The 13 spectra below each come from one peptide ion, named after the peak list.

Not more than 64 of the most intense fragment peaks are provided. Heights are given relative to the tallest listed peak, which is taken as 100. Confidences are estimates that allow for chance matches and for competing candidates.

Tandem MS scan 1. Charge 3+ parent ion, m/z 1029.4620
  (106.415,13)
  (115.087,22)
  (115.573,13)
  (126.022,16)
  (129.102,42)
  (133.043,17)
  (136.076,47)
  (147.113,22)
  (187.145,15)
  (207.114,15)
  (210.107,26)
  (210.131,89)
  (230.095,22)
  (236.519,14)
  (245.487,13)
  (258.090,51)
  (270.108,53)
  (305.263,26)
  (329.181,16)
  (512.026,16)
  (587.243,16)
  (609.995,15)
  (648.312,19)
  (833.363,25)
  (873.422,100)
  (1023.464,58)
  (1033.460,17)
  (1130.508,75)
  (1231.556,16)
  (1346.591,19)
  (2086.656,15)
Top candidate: AKEYDSDTIPGDYATLDTPC(+57.02)PQC(+57.02)GGQVK (90%)
Annotated peaks:
m/z 147.11: y1
m/z 648.31: y6
m/z 873.42: y8
m/z 1033.46: y9
m/z 1130.51: y10
m/z 1231.56: y11
m/z 1346.59: y12
m/z 329.18: b3
m/z 1023.46: b9
m/z 129.10: y1-H2O
m/z 230.10: int PC(+57.02)-CO
m/z 258.09: int PC(+57.02)
m/z 270.11: int PGD
m/z 133.04: Imm-C(cam)
m/z 136.08: Imm-Y

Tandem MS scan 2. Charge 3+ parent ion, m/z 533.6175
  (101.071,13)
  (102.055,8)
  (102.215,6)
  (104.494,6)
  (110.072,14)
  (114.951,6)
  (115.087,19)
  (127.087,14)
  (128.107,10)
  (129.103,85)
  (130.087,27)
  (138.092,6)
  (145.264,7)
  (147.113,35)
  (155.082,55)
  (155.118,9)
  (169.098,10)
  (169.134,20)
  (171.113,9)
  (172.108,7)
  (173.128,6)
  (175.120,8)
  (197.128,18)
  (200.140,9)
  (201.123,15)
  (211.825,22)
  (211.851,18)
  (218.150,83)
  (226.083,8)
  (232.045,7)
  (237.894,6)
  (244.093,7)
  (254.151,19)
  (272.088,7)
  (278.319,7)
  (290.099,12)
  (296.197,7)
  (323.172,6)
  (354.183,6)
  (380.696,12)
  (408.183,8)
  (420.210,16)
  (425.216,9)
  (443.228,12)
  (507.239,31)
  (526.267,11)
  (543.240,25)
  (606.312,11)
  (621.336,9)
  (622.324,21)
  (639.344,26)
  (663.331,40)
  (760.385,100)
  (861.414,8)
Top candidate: QDKAPVVTPGVSSDAK (99%)
Annotated peaks:
m/z 147.11: y1
m/z 218.15: y2
m/z 420.21: y4
m/z 507.24: y5
m/z 606.31: y6
m/z 663.33: y7
m/z 760.39: y8
m/z 380.70: y8^2
m/z 244.09: b2
m/z 443.23: b4
m/z 639.34: b6
m/z 129.10: y1-H2O
m/z 130.09: y1-NH3
m/z 200.14: y2-H2O
m/z 201.12: y2-NH3
m/z 226.08: b2-H2O
m/z 425.22: b4-H2O
m/z 621.34: b6-H2O
m/z 622.32: b6-NH3
m/z 101.07: a1
m/z 127.09: int PG-CO
m/z 155.08: int PG
m/z 169.10: int AP
m/z 169.13: int PV-CO
m/z 197.13: int PV
m/z 254.15: int PGV
m/z 272.09: int SSD-H2O
m/z 290.10: int SSD
m/z 296.20: int PVV
m/z 543.24: int PGVSSD

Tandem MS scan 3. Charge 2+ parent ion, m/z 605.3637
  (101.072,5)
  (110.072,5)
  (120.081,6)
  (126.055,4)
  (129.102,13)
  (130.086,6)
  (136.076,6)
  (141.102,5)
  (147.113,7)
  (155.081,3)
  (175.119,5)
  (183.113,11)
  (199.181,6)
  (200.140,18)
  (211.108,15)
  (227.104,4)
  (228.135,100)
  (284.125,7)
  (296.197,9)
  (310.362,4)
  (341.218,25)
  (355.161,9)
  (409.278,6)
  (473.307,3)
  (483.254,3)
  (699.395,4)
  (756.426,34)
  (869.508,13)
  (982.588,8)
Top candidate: INLIGPEQVVK (99%)
Annotated peaks:
m/z 147.11: y1
m/z 473.31: y4
m/z 699.40: y6
m/z 756.43: y7
m/z 869.51: y8
m/z 982.59: y9
m/z 228.14: b2
m/z 341.22: b3
m/z 129.10: y1-H2O
m/z 130.09: y1-NH3
m/z 211.11: b2-NH3
m/z 200.14: a2
m/z 155.08: int GP
m/z 227.10: int PE
m/z 284.13: int GPE
m/z 355.16: int PEQ
m/z 101.07: Imm-Q

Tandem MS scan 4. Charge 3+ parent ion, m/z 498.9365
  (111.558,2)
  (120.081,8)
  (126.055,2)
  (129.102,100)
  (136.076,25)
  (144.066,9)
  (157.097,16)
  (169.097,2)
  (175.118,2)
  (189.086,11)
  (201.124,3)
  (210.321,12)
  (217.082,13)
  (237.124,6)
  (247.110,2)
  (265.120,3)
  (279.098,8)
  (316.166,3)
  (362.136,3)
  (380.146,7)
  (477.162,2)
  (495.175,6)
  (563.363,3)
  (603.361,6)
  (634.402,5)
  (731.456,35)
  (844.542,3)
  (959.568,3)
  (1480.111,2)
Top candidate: GVDTYDIPAFLRK (99%)
Annotated peaks:
m/z 563.36: y4
m/z 634.40: y5
m/z 731.46: y6
m/z 844.54: y7
m/z 959.57: y8
m/z 157.10: b2
m/z 129.10: a2
m/z 169.10: int PA
m/z 189.09: int DT-CO
m/z 217.08: int DT
m/z 237.12: int TY-CO
m/z 247.11: int TY-H2O
m/z 265.12: int TY
m/z 279.10: int YD
m/z 316.17: int PAF
m/z 362.14: int DTY-H2O
m/z 380.15: int DTY
m/z 495.18: int DTYD
m/z 120.08: Imm-F
m/z 136.08: Imm-Y

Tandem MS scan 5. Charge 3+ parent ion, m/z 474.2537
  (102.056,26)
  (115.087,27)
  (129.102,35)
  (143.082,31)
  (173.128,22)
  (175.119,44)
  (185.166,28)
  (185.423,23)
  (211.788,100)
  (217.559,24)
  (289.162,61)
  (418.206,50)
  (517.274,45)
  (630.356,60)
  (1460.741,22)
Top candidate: M(+15.99)DKTVTVLVENR (90%)
Annotated peaks:
m/z 175.12: y1
m/z 289.16: y2
m/z 418.21: y3
m/z 517.27: y4
m/z 630.36: y5
m/z 102.06: Imm-E

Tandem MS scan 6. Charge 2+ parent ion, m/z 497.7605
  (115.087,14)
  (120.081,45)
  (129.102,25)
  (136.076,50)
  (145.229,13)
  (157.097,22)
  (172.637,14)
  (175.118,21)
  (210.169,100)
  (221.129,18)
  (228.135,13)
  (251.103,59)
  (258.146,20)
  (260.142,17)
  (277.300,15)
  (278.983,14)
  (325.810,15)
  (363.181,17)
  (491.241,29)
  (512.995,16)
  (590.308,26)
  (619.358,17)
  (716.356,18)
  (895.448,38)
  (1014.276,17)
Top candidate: VGTFVQGMR (99%)
Annotated peaks:
m/z 175.12: y1
m/z 363.18: y3
m/z 491.24: y4
m/z 590.31: y5
m/z 895.45: y8
m/z 157.10: b2
m/z 258.15: b3
m/z 129.10: a2
m/z 120.08: Imm-F

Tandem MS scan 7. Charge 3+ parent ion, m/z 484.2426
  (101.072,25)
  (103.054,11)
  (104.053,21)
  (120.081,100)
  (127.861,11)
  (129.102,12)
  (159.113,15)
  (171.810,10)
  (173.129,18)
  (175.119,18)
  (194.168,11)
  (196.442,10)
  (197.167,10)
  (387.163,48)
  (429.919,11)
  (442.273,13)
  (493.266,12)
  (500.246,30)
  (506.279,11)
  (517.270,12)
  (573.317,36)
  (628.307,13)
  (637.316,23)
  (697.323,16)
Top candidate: RDDLQSVMAM(+15.99)LR (90%); else RDDLQSVM(+15.99)AMLR (5%)
Annotated peaks (top candidate):
m/z 175.12: y1
m/z 506.28: y4
m/z 637.32: y5
m/z 387.16: b3
m/z 500.25: b4
m/z 628.31: b5
m/z 573.32: y5-CH4SO
m/z 697.32: b6-H2O
m/z 101.07: Imm-Q
m/z 104.05: Imm-M

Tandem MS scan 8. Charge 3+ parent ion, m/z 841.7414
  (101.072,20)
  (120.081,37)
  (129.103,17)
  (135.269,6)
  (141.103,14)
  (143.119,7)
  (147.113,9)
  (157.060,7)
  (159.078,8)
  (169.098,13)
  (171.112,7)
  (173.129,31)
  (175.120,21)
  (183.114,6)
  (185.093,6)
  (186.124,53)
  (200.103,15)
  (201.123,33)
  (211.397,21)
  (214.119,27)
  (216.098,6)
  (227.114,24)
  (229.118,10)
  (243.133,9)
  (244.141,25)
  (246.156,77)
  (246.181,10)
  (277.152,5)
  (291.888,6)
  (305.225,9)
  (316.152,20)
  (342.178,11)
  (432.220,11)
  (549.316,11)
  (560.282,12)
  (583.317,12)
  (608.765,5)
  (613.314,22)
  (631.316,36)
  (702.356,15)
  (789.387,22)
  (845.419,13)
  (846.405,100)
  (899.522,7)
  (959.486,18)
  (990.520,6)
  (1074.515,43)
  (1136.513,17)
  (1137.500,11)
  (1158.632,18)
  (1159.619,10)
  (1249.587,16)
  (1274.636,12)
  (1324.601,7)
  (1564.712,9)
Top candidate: SRPLEFDM(+15.99)SGLSLDLGSAAQADAR (99%)
Annotated peaks:
m/z 175.12: y1
m/z 246.16: y2
m/z 432.22: y4
m/z 560.28: y5
m/z 631.32: y6
m/z 702.36: y7
m/z 789.39: y8
m/z 846.41: y9
m/z 959.49: y10
m/z 1074.52: y11
m/z 1274.64: y13
m/z 244.14: b2
m/z 583.32: b5
m/z 845.42: b7
m/z 1136.51: b10
m/z 1249.59: b11
m/z 1564.71: b14
m/z 613.31: y6-H2O
m/z 227.11: b2-NH3
m/z 143.12: int GL-CO
m/z 159.08: int SA
m/z 171.11: int GL
m/z 173.13: int LS-CO
m/z 183.11: int LS-H2O
m/z 200.10: int AQ
m/z 201.12: int LS
m/z 216.10: int GSA
m/z 229.12: int LD
m/z 243.13: int LE
m/z 316.15: int SLD
m/z 342.18: int AAQA
m/z 101.07: Imm-Q
m/z 120.08: Imm-F

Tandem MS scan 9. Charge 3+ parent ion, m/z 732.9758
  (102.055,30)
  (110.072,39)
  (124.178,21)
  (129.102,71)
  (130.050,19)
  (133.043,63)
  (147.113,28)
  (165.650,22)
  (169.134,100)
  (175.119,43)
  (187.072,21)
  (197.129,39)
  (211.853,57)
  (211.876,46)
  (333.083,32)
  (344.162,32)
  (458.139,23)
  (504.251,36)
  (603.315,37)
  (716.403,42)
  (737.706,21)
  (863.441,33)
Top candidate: EGEC(+57.02)MGAC(+57.02)GDAPVM(+15.99)IVNNTR (90%)
Annotated peaks:
m/z 175.12: y1
m/z 504.25: y4
m/z 603.32: y5
m/z 716.40: y6
m/z 863.44: y7
m/z 187.07: b2
m/z 458.14: b4-H2O
m/z 102.06: a1
m/z 333.08: int C(+57.02)GD
m/z 344.16: int PVM(+15.99)
m/z 133.04: Imm-C(cam)

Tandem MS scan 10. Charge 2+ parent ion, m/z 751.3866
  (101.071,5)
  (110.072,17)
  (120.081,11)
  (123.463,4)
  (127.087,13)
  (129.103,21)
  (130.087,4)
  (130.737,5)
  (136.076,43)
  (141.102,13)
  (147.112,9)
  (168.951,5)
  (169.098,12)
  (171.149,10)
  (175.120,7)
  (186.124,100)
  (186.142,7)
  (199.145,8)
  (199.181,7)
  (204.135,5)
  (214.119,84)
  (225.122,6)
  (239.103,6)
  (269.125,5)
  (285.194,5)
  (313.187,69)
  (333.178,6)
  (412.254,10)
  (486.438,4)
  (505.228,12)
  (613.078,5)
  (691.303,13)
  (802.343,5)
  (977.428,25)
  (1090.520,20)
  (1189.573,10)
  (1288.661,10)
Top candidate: NVVVIGTQWGDEGK (99%)
Annotated peaks:
m/z 147.11: y1
m/z 204.14: y2
m/z 333.18: y3
m/z 505.23: y5
m/z 691.30: y6
m/z 977.43: y9
m/z 1090.52: y10
m/z 1189.57: y11
m/z 1288.66: y12
m/z 214.12: b2
m/z 313.19: b3
m/z 412.25: b4
m/z 129.10: y1-H2O
m/z 130.09: y1-NH3
m/z 802.34: y7-NH3
m/z 186.12: a2
m/z 285.19: a3
m/z 171.15: int VV-CO
m/z 199.15: int VV
m/z 101.07: Imm-Q

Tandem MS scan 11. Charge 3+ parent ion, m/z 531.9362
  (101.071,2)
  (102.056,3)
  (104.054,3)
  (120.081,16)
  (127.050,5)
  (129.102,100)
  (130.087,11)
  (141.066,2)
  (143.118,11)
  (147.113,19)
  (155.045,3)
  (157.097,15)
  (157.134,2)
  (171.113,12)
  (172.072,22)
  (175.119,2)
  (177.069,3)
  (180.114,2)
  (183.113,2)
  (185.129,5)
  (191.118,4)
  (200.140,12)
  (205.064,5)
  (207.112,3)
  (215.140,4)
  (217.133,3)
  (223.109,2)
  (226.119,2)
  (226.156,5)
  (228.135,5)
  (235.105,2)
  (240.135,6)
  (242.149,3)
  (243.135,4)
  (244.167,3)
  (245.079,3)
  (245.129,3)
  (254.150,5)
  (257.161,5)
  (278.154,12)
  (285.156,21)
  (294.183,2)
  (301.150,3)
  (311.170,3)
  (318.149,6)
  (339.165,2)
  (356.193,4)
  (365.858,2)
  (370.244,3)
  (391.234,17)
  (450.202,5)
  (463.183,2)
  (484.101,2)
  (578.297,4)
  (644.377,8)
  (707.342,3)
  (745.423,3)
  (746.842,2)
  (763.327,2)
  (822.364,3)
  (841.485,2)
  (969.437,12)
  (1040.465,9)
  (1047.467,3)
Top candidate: GVIGNIAFDEKGDMK (99%)
Annotated peaks:
m/z 147.11: y1
m/z 278.15: y2
m/z 450.20: y4
m/z 578.30: y5
m/z 707.34: y6
m/z 822.36: y7
m/z 969.44: y8
m/z 1040.47: y9
m/z 157.10: b2
m/z 130.09: y1-NH3
m/z 129.10: a2
m/z 143.12: int IG-CO
m/z 157.13: int IA-CO
m/z 171.11: int IG
m/z 172.07: int GN
m/z 185.13: int IA
m/z 200.14: int NI-CO
m/z 228.14: int NI
m/z 245.08: int DE
m/z 285.16: int IGN
m/z 301.15: int KGD
m/z 356.19: int GNIA
m/z 463.18: int AFDE
m/z 102.06: Imm-E
m/z 104.05: Imm-M
m/z 120.08: Imm-F

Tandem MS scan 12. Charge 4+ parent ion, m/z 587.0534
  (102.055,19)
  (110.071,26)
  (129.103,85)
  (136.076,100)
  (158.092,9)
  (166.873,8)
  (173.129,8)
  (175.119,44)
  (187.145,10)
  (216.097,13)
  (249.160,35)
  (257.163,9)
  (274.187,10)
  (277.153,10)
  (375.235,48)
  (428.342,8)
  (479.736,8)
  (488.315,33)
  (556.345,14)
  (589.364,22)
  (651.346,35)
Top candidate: KVSQLYDM(+15.99)IHPNANETLTVR (90%)
Annotated peaks:
m/z 175.12: y1
m/z 274.19: y2
m/z 375.24: y3
m/z 488.32: y4
m/z 589.36: y5
m/z 556.35: b5
m/z 158.09: y1-NH3
m/z 257.16: y2-NH3
m/z 216.10: int SQ
m/z 249.16: int LY-CO
m/z 277.15: int LY
m/z 102.06: Imm-E
m/z 110.07: Imm-H
m/z 136.08: Imm-Y

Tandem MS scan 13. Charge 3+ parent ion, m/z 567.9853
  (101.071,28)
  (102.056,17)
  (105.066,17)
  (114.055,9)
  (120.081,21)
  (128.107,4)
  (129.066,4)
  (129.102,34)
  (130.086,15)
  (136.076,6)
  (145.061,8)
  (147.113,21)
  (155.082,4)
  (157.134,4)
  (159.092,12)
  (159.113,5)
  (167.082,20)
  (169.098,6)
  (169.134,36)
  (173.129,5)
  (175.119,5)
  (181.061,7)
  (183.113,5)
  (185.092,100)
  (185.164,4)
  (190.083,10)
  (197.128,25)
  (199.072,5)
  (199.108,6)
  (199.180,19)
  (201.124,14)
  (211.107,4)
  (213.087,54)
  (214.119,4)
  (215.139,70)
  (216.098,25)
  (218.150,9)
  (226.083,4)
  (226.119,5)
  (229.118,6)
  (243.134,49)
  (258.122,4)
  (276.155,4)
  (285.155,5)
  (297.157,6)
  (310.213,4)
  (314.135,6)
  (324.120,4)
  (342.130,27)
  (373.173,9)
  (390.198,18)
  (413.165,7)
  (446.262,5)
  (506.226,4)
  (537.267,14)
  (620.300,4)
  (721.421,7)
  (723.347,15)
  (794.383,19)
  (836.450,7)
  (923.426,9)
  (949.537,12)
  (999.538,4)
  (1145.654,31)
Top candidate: LEVSQPVLDFKDIAK (99%)
Annotated peaks:
m/z 147.11: y1
m/z 218.15: y2
m/z 446.26: y4
m/z 721.42: y6
m/z 836.45: y7
m/z 949.54: y8
m/z 1145.65: y10
m/z 243.13: b2
m/z 129.10: y1-H2O
m/z 130.09: y1-NH3
m/z 201.12: y2-NH3
m/z 215.14: a2
m/z 310.21: int PVL
m/z 506.23: int DFKD
m/z 101.07: Imm-Q
m/z 102.06: Imm-E
m/z 120.08: Imm-F

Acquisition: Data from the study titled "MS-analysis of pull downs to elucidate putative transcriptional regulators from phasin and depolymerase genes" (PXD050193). Sampled organism(s): Cupriavidus necator H16. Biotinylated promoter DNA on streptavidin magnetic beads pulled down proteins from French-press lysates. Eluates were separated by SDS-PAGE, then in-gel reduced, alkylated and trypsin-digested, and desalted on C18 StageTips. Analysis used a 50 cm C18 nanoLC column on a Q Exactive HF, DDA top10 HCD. Protein cleavage by trypsin. Measurements were performed with Q Exactive HF as the instrument. Multiply charged fragments may be listed at their singly charged m/z, since the data were charge-deconvoluted.